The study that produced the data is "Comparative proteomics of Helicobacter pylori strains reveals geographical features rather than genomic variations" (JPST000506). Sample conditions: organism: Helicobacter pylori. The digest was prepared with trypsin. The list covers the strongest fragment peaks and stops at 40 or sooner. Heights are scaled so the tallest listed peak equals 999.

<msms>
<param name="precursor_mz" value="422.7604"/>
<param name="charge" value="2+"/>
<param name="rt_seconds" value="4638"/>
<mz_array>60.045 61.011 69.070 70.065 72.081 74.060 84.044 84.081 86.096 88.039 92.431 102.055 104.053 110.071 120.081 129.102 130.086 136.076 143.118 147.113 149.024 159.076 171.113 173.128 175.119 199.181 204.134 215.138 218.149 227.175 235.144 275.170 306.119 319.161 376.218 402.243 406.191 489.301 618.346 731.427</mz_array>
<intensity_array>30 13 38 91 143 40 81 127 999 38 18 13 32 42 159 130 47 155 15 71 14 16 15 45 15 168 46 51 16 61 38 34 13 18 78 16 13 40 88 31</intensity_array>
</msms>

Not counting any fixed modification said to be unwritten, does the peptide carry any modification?
Negative.

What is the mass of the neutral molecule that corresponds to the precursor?
843.506 Da, where the mass equals 2 times (m/z − 1.00728).

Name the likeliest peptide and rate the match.
1) ILEITGAK - secure

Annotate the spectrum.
{"y(1)": 147.11, "y(2)": 218.15, "y(3)": 275.17, "y(4)": 376.22, "y(5)": 489.30, "y(6)": 618.35, "y(7)": 731.43, "b(2)": 227.18, "y(1)-H2O": 129.10, "y(1)-NH3": 130.09, "a(2)": 199.18, "int. TG": 159.08, "int. IT": 215.14, "immonium T": 74.06, "immonium E-H2O": 84.04, "immonium K-NH3": 84.08, "immonium L/I": 86.10, "immonium E": 102.06}